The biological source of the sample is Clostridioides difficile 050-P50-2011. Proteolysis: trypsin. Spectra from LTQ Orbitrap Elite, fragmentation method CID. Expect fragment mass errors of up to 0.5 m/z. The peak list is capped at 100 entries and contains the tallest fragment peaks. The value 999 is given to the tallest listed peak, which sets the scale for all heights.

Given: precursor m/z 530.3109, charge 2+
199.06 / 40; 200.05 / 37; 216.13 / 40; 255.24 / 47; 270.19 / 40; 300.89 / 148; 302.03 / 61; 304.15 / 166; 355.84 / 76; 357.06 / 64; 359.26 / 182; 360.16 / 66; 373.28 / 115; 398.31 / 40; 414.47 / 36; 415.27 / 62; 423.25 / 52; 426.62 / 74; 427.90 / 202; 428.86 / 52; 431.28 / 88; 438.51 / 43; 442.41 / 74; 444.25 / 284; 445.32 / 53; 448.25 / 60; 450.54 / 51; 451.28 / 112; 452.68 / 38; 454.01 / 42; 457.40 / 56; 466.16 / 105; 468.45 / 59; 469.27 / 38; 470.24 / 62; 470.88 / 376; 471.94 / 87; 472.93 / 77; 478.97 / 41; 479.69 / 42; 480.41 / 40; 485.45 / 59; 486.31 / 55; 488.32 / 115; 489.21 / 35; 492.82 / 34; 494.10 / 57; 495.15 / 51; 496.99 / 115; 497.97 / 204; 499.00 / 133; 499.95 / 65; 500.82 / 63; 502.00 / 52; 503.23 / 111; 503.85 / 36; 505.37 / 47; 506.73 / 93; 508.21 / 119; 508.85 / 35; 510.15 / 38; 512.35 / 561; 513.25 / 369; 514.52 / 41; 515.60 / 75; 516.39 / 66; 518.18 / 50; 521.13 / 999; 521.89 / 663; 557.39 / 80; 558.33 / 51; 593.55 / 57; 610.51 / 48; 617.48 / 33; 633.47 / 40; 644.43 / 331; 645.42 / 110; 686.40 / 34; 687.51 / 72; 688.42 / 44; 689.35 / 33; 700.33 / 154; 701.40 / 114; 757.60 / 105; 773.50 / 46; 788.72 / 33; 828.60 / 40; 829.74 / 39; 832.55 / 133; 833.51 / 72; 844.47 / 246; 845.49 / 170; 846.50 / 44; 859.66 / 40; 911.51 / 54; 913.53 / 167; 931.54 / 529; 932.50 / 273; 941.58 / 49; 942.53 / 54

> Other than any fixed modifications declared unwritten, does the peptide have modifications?
No, nothing to report.

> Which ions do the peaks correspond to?
b2-NH3 (199.06), b2 (216.13), y3 (373.28), b4-H2O (398.31), y4 (444.25), y4 iso1 (445.32), b5 (503.23), p-H2O++ (521.13), y5 (557.39), y6 (644.43), y6 iso1 (645.42), b7 (687.51), y7 (757.60), y8 (844.47), y8 iso1 (845.49), y9-H2O (913.53), y9 (931.54), y9 iso1 (932.50)

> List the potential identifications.
KSSLSIATPR (confidence 99%)

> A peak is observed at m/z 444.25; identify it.
m/z 444.25, ion y4, the last 4 residues (ATPR), charge 1+.

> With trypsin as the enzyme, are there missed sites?
1 left uncut: after K1.